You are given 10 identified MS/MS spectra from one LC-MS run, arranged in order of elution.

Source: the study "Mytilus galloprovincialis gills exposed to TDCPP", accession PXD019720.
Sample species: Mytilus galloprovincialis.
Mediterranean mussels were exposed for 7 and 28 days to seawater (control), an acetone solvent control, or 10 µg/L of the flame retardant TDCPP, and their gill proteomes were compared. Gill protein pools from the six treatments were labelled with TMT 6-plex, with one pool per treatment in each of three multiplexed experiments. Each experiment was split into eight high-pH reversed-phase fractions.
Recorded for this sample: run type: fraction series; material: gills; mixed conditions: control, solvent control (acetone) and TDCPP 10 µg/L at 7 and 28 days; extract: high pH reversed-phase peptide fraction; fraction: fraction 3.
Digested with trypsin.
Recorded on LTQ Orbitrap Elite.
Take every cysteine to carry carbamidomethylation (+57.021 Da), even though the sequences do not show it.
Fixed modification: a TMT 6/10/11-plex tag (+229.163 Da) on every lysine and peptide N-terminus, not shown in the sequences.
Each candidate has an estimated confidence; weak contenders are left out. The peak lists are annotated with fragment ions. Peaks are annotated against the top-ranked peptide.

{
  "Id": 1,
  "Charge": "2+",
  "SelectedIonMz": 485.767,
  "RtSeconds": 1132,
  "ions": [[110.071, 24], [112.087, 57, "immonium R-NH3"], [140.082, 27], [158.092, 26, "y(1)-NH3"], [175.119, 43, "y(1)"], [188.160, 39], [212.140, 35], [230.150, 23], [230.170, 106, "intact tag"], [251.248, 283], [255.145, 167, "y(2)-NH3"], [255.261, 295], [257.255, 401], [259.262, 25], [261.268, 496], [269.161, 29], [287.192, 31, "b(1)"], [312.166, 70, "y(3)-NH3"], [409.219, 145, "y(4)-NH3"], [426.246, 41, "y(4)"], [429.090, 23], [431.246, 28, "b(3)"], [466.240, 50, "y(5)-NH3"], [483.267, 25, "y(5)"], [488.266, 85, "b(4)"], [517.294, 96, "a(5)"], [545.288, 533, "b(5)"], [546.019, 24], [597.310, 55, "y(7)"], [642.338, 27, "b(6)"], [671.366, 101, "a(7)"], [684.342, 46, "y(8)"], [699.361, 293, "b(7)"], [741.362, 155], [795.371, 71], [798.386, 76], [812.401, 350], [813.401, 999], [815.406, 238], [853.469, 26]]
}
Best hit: GSGGGPGPR (secure)

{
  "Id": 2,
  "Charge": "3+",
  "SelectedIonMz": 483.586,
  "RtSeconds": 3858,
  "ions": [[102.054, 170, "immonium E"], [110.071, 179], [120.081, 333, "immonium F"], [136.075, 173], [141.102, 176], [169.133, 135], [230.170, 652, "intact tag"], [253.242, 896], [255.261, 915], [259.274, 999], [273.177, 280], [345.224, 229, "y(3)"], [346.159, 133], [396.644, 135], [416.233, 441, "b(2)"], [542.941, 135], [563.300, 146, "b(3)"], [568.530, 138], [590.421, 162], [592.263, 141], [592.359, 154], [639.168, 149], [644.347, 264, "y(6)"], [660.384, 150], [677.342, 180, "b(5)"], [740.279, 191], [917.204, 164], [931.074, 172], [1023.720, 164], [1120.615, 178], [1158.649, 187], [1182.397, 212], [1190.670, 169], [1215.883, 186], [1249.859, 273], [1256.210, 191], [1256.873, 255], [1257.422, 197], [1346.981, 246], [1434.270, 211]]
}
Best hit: GEFGGQGNQGIR (probable)

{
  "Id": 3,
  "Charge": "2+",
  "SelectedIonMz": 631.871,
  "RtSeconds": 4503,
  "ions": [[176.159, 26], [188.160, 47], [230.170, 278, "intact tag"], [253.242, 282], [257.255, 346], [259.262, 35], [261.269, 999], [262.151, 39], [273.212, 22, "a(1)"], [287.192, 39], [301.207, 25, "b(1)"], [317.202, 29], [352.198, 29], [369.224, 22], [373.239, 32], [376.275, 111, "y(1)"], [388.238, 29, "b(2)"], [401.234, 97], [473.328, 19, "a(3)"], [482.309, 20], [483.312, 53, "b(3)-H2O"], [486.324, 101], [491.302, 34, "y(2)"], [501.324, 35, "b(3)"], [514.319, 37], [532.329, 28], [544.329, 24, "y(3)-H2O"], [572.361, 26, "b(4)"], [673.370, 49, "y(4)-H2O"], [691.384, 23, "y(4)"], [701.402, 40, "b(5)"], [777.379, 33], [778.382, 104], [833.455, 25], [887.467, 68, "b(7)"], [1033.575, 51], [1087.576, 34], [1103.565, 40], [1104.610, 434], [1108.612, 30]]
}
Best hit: ASLAEADK (probable)

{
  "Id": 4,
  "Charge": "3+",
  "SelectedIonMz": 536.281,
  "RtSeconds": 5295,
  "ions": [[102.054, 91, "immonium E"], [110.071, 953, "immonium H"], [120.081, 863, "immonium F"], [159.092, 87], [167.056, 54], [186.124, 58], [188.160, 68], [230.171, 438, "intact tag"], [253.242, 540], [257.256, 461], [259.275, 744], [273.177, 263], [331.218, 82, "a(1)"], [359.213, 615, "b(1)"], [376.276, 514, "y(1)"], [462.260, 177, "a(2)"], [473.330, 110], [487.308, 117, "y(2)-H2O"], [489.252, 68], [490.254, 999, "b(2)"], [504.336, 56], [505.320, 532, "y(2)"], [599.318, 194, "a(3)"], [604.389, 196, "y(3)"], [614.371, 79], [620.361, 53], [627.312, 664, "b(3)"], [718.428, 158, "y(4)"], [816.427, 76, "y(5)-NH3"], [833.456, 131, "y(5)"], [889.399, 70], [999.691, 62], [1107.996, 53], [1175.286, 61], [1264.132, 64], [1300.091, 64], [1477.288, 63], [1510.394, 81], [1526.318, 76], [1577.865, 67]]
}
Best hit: EMHFDNVEK (secure)

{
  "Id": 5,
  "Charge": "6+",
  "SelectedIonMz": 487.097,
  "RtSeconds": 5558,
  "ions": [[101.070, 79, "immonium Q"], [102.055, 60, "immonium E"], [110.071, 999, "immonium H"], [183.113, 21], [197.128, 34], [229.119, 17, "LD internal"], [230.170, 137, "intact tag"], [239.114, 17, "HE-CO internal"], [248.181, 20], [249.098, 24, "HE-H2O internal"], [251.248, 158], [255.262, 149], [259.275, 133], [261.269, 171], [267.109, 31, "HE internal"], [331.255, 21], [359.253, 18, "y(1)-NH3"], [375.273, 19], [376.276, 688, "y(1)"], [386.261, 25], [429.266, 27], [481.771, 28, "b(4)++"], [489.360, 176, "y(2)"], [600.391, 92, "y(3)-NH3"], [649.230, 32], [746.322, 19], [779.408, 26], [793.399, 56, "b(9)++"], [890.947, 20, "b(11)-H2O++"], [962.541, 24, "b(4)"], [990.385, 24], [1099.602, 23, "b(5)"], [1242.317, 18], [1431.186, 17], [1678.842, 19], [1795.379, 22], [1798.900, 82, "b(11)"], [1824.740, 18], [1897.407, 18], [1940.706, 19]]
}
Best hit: EMKDHLDEEVNHHEVQIK (probable)

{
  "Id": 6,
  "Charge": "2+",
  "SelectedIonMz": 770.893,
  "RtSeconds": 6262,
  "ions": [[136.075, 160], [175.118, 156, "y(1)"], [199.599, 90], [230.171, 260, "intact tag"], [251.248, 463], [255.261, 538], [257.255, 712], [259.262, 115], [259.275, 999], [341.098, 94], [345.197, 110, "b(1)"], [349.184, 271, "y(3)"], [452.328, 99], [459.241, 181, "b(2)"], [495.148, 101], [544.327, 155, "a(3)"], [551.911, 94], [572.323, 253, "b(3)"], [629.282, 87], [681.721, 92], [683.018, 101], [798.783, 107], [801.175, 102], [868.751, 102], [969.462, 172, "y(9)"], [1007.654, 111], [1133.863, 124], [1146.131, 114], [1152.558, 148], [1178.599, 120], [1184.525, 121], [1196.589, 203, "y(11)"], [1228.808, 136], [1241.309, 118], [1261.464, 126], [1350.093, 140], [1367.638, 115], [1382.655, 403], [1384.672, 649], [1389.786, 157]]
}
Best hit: DNIVTTGFDSSR (probable)

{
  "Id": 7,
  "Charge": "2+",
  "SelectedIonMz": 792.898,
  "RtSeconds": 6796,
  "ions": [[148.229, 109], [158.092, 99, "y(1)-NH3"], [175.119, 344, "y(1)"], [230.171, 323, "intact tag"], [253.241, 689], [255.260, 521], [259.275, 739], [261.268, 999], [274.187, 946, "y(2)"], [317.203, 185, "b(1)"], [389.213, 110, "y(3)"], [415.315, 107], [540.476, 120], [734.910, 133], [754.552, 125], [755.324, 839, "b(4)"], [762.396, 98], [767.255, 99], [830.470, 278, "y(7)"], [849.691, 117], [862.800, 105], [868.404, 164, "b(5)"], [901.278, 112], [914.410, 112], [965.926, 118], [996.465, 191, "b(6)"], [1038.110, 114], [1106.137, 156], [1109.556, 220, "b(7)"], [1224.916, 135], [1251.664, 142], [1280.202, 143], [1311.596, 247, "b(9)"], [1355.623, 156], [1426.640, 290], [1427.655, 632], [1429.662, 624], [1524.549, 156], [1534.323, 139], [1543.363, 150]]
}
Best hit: SYCDLQISDVR (secure)

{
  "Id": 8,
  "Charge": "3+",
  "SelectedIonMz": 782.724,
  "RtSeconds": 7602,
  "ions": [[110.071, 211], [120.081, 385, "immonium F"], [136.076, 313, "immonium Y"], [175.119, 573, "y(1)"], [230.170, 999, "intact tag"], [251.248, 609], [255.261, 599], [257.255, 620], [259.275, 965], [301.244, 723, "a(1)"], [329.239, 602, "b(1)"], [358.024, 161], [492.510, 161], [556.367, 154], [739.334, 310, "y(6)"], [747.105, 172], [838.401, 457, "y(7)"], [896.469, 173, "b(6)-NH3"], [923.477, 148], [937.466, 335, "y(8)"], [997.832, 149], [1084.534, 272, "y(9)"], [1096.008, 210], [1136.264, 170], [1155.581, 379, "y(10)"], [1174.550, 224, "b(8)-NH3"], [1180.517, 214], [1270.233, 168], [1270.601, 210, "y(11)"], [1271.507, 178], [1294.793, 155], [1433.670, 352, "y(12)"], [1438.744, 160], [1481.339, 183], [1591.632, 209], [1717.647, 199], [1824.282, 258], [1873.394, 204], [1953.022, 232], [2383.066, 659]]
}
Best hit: VPESDRYDAFVVYGNTER (secure)

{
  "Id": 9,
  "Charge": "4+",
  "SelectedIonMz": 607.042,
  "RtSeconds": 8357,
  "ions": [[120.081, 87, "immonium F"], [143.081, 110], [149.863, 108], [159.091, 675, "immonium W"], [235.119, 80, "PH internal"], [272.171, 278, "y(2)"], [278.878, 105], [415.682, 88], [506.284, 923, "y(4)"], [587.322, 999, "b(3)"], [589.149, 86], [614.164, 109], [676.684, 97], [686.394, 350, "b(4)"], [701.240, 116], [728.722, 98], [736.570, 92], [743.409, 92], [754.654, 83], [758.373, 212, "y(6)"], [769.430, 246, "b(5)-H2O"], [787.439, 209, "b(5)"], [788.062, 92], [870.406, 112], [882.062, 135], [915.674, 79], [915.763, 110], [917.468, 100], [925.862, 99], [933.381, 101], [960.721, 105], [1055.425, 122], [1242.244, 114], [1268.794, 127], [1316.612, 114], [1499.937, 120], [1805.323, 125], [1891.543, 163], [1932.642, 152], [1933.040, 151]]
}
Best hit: ELDVTWASMEFEHDPHPR (probable)

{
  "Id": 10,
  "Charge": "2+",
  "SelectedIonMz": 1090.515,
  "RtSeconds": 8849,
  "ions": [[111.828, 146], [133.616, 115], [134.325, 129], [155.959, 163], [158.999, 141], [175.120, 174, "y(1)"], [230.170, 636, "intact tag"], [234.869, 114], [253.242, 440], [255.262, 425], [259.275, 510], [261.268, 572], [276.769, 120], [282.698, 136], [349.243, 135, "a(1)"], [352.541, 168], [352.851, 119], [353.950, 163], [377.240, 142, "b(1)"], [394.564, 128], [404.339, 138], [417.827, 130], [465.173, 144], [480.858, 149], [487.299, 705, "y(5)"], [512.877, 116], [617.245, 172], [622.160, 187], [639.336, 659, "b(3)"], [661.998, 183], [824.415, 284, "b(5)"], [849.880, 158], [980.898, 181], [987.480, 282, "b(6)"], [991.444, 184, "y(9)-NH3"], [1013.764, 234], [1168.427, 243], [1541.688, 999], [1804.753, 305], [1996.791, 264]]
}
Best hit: FFDANYQGNEYDAVAAR (probable)